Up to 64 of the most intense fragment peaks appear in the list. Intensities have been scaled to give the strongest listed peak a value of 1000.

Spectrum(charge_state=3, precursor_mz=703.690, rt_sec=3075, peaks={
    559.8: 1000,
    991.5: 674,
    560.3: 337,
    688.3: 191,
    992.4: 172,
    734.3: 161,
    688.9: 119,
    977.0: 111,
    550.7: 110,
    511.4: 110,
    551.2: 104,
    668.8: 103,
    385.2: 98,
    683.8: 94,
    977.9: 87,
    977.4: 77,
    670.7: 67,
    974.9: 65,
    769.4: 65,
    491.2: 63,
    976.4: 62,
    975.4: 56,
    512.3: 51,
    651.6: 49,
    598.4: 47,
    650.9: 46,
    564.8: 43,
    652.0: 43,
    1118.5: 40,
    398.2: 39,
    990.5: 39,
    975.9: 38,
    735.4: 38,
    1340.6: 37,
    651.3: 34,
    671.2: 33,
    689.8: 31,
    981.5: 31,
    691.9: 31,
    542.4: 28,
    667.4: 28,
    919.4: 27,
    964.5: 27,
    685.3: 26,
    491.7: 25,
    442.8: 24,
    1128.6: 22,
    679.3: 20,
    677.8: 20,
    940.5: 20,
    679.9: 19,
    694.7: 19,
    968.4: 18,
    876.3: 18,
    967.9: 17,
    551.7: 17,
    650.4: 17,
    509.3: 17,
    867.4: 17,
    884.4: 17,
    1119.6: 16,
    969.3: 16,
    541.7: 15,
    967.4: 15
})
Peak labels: y9++ at 559.8; b7 at 991.5; y12++ at 688.3; b7 13C at 992.4; b4 at 734.3; y9-H2O++ at 550.7; y6++ at 385.2; y6 at 769.4; y8++ at 491.2; b8++ at 564.8; y9 at 1118.5; b4 13C at 735.4; b10 at 1340.6; y8 at 981.5; y4 at 542.4; b14++ at 919.4; y8-NH3 at 964.5; y7++ at 442.8; b8 at 1128.6; y9 13C at 1119.6
ID: (tmtpro)-GWADAADHPDLNNRPR
Chance of being right: 0.99
Formula: C84[13C]7H138N28[15N]2O28
Theoretical neutral mass: 2108.0472 Da
Bonds covered: 7 of 15
Protein match: Release factor glutamine methyltransferase (prmC, A0A291QG45)
Residues: 269-284
Taxon: Streptomyces formicae
Neutral mass: 2108.048 Da
Order not fixed by the main ion series: G1-D4, A5-D7, L11-N12, N13-R14, P15-R16

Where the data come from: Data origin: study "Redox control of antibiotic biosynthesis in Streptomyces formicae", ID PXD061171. The material is from Streptomyces formicae. Protein digestion was performed with trypsin. Instrument: Orbitrap Eclipse (fragmentation by CID). Expect fragment mass errors of up to 0.5 m/z.